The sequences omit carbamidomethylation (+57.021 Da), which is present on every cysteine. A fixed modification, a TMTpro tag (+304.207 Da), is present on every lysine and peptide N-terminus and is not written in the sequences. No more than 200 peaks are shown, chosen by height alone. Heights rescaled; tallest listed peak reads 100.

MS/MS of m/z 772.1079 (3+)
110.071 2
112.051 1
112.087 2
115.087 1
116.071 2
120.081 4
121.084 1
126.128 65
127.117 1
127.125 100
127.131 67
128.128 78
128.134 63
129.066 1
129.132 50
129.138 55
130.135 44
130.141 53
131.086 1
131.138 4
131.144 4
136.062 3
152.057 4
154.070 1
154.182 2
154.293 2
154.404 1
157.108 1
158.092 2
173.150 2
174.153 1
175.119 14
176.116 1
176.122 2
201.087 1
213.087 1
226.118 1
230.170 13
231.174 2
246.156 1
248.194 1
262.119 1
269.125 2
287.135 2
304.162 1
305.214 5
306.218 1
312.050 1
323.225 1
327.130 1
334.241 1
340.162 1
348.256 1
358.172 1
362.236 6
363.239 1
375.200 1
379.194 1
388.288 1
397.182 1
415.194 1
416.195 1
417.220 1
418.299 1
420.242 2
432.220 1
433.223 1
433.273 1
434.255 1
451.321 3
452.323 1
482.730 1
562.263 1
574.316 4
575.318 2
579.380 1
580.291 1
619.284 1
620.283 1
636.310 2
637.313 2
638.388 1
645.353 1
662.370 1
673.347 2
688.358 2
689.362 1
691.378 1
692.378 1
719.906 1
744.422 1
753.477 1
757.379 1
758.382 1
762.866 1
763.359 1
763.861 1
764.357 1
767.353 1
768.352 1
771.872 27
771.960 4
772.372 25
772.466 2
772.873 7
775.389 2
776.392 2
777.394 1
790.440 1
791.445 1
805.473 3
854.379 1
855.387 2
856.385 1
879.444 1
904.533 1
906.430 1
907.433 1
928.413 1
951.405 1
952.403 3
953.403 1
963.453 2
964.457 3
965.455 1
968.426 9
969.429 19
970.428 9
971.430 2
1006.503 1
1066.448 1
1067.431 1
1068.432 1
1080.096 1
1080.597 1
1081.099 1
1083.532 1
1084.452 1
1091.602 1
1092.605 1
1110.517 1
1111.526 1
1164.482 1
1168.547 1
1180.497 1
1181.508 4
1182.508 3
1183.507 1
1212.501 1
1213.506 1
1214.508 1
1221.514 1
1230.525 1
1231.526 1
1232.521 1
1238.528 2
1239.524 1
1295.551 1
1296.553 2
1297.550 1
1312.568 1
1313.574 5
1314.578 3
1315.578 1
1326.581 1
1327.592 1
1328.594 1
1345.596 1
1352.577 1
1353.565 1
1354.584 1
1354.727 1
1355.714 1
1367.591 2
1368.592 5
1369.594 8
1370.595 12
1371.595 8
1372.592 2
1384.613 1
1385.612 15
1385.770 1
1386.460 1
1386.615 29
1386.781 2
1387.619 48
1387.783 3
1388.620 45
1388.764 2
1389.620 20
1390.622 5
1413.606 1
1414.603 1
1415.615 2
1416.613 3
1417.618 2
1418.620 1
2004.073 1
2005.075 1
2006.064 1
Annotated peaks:
tag reporter	127.125
tag reporter	128.128
tag reporter	127.131
tag reporter	126.128
tag reporter	128.134
tag reporter	129.138
tag reporter	130.141
tag reporter	129.132
tag reporter	130.135
tag ion	305.214
tag reporter	131.144
tag reporter	131.138
y4	805.473
y1	451.321
b1	420.242
b6	1006.503
y1 isotope	452.323
tag ion isotope	306.218
y2	579.380
b3	662.370
b7++	719.906
Match: DLEQTDKAPEQK
Assignment confidence: 0.90
Modifications: only the fixed ones
Monoisotopic mass: 2313.2998 Da
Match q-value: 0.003
Protein: Microtubule-associated protein 1A (MAP1A, P78559)
Species: Homo sapiens
Probably co-isolated: GPDNSMGFGAER (2+), giving y1 175.119, y2 304.162, y3 375.200, y4 432.220, b3 574.316, y6 636.310, b4 688.358, y7 767.353, b5 775.389, y8 854.379, b6 906.430, b7 963.453, y9 968.426, b8 1110.517

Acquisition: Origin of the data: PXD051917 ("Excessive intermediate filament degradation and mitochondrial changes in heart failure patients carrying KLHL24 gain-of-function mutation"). The sample was taken from Homo sapiens. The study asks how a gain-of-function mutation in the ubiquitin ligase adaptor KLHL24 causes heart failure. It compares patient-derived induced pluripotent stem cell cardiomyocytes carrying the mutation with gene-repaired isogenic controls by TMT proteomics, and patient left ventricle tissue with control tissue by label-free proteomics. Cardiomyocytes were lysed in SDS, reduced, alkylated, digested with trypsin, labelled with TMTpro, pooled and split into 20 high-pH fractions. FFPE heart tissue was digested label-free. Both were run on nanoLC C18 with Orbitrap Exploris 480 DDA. The proteins were cleaved with trypsin. Spectra from Orbitrap Exploris 480, fragmentation method HCD.